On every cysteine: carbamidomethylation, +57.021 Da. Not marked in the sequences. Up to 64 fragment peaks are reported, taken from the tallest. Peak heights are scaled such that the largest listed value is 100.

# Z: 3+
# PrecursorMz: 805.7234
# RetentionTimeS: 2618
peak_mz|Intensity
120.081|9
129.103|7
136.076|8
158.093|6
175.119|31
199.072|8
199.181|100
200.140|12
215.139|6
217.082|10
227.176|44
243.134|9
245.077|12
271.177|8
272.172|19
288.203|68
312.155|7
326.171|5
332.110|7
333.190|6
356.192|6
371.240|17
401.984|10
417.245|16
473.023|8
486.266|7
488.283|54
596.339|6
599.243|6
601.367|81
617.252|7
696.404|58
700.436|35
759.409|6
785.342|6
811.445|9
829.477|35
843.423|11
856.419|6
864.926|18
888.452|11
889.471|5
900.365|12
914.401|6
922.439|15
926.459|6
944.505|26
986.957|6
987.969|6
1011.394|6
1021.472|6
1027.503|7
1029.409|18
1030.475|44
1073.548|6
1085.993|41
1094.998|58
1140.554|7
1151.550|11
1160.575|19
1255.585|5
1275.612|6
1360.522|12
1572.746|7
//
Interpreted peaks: 158.09 y1-NH3 | 175.12 y1 | 199.07 int. ES-H2O | 199.18 a2 | 215.14 int. LE-CO | 217.08 int. ES | 227.18 b2 | 243.13 int. LE | 245.08 int. ED | 271.18 y2-NH3 | 288.20 y2 | 332.11 int. SED | 417.25 y3 | 488.28 y4 | 601.37 y5 | 700.44 y6 | 829.48 y7 | 843.42 b7 | 856.42 y15-NH3(2+) | 864.93 y15(2+) | 922.44 y16(2+) | 944.51 y8 | 986.96 y17(2+) | 1021.47 y18-H2O(2+) | 1030.48 y18(2+) | 1073.55 y9 | 1085.99 y19-H2O(2+) | 1095.00 y19(2+) | 1140.55 b10 | 1160.58 y10 | 1255.59 b11 | 1275.61 y11 | 1572.75 y14
Assignment: LLESEDRPAEDSEDEVLAELR, probability 99%
Bond coverage: 17 of 20
Protein: Transcriptional adapter 3 (TADA3, O75528)
Organism: Homo sapiens
Neutral mass: 2414.148 Da

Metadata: Derived from Homo sapiens. Acquired with HCD fragmentation.